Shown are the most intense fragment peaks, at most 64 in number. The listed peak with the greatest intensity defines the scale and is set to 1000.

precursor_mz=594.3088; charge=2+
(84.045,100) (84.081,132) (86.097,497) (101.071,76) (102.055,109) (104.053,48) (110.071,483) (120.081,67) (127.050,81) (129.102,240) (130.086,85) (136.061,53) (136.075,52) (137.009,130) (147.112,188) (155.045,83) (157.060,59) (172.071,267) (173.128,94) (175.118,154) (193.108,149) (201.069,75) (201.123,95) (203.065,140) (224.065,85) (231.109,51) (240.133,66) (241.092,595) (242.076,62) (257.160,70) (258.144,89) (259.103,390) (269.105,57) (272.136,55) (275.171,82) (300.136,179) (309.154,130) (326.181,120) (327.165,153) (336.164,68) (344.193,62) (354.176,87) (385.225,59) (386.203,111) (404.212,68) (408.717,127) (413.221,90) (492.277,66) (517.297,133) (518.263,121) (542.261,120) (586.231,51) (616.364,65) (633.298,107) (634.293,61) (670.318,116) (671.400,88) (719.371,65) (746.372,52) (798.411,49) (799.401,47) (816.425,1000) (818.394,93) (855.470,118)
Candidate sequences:
1. GNSLPCVLEQK (confidence 0.99)
PTMs: none
Calculated mass: 1186.6016 Da
Mass error: +1.2 ppm
Backbone bonds with an ion: 9 of 10
Neutral mass: 1186.603 Da
Residues the ladder does not order: G1-N2
Fragment matches: 147.112 = y1, 275.171 = y2, 404.212 = y3, 517.297 = y4, 616.364 = y5, 719.371 = y6, 816.425 = y7, 408.717 = y7^2, 172.071 = b2, 259.103 = b3, 129.102 = y1-18, 130.086 = y1-17, 257.160 = y2-18, 258.144 = y2-17, 386.203 = y3-18, 798.411 = y7-18, 799.401 = y7-17, 155.045 = b2-17, 241.092 = b3-18, 242.076 = b3-17, 354.176 = b4-18, 231.109 = a3, 173.128 = internal SL-28, 201.069 = internal PC, 201.123 = internal SL, 300.136 = internal PCV, 413.221 = internal LPCV, 542.261 = internal PCVLE, 670.318 = internal PCVLEQ, 84.045 = imm(E-18), 84.081 = imm(K-17), 86.097 = imm(L/I), 101.071 = imm(Q), 102.055 = imm(E)

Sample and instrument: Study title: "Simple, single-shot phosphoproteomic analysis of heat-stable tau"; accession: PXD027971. The study covers Macaca mulatta and Rattus norvegicus. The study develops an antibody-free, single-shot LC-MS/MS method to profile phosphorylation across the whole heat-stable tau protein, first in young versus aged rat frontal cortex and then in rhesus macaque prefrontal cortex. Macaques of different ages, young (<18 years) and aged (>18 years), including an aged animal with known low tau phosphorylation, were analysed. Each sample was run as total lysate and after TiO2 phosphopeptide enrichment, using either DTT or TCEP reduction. Sample details: material: dorsolateral prefrontal cortex; time: 15.5 years of age; age group: young; extract: heat-stable fraction, total lysate (unenriched). The sample was digested using trypsin. Acquisition was done on Q Exactive.